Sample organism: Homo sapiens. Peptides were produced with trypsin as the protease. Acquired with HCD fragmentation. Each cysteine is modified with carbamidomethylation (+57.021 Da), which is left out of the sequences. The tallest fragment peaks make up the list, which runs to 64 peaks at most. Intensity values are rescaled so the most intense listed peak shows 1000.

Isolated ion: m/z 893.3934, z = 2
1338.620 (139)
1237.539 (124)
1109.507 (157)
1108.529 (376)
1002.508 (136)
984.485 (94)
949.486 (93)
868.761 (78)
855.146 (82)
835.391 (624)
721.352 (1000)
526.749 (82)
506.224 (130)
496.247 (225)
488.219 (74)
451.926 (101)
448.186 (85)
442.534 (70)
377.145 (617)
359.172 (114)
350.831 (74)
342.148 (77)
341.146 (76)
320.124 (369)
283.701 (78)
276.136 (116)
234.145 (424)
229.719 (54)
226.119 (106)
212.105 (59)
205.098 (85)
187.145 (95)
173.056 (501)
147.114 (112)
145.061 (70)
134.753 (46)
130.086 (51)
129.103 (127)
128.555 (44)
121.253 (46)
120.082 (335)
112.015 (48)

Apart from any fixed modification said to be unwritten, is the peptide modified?
Yes, carbamylation on the N-terminus.

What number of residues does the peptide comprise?
15 amino acid residues.

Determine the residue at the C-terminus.
Lysine, i.e. K.

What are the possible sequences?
{"[Carbamyl]-EFGATECINPQDFSK": "99%"}

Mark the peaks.
- 147.11: y1
- 234.15: y2
- 496.25: y4
- 721.35: y6
- 835.39: y7
- 1108.53: y9
- 1237.54: y10
- 1338.62: y11
- 173.06: b1
- 320.12: b2
- 377.15: b3
- 448.19: b4
- 129.10: y1-H2O
- 130.09: y1-NH3
- 145.06: a1
- 205.10: internal FG
- 212.11: internal NP
- 226.12: internal PQ
- 276.14: internal FGA
- 341.15: internal PQD
- 488.22: internal PQDF
- 120.08: immonium F

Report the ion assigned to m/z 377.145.
m/z 377.145: b3, the first 3 residues (EFG), charge 1+.